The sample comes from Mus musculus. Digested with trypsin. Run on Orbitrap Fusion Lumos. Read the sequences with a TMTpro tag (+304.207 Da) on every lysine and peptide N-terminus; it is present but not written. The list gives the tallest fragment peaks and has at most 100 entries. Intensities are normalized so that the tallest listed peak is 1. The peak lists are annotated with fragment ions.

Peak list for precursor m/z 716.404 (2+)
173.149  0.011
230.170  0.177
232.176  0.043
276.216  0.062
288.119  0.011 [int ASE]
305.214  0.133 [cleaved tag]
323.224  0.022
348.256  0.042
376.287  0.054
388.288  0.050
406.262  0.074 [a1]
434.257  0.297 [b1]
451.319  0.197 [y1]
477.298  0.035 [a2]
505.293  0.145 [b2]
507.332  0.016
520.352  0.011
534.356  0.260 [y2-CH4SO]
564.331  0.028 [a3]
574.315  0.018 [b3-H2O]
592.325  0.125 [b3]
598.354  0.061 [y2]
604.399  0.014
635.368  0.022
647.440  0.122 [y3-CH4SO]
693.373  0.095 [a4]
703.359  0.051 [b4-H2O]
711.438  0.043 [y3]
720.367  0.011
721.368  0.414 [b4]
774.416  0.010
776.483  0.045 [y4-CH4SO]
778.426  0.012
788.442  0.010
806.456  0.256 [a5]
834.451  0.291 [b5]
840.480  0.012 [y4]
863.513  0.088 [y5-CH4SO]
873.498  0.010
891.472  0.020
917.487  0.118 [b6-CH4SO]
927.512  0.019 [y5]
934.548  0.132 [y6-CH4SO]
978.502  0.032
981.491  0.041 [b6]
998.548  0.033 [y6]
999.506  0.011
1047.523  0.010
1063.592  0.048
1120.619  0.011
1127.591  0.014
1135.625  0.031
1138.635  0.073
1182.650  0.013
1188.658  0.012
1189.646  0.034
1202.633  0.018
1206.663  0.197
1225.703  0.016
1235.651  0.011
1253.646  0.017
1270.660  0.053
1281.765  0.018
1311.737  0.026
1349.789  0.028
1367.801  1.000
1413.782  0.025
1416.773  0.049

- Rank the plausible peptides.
  EASEIM[Oxidation]K
Est. probability: 99%

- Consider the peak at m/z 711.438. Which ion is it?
  m/z 711.438 is labelled y3, which refers to the last 3 residues (IMK), charge 1+.

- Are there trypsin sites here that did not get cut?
  No missed sites.